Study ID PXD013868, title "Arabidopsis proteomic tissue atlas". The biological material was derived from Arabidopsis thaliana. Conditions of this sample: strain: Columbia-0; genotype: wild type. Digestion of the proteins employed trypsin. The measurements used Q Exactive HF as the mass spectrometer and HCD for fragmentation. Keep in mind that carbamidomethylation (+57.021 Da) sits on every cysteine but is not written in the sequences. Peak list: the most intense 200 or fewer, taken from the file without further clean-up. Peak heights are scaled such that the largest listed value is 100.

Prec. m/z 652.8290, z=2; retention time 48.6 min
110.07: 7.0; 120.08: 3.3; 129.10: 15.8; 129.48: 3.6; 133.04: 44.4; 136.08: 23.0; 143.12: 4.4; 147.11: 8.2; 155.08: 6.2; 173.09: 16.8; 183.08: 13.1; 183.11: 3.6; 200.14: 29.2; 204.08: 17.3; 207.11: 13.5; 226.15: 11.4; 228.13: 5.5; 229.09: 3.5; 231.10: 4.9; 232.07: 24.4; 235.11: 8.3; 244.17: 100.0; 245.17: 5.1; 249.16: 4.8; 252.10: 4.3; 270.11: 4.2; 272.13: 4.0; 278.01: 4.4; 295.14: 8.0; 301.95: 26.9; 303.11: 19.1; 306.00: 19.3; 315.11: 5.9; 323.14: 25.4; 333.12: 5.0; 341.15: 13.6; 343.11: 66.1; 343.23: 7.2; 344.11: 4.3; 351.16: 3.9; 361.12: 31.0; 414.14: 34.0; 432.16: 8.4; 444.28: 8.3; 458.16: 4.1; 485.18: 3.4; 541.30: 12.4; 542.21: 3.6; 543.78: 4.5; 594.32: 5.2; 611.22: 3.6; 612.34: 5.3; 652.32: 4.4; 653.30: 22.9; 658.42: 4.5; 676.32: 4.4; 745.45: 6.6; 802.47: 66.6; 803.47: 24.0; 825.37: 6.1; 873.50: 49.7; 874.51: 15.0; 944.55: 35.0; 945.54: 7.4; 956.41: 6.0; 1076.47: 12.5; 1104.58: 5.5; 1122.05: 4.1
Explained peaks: y_1 +K = 147.11; y_2 +P = 244.17; y_3 +V = 343.23; y_4 +T = 444.28; y_6 +TI = 658.42; y_7 +S = 745.45; y_8 +G = 802.47; y_9 +A = 873.50; y_10 +A = 944.55; y_11 +C = 1104.58; b_3 +EAC = 361.12; b_4 +A = 432.16; y_1-H2O = 129.10; y_2-H2O = 226.15; y_11-H2O++ = 543.78; b_2-H2O = 183.08; b_3-H2O = 343.11; b_4-H2O = 414.14; b_5-H2O = 485.18; b_6-H2O = 542.21; a_2 = 173.09; a_3 = 333.12; int(AC-CO) = 204.08; int(AC) = 232.07; int(ACA) = 303.11; C(cam) immonium = 133.04; y_2 isotope = 245.17; b_3-H2O isotope = 344.11; y_8 isotope = 803.47; y_9 isotope = 874.51
Peptide: EACAAGSTITVPK - 99%
Monoisotopic mass: 1303.6442 Da
Precursor error: -0.6 ppm
Bonds covered: 10 of 12
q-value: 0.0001
Observed mass: 1303.643 Da
Residues the ladder does not order: E1-A2, T8-I9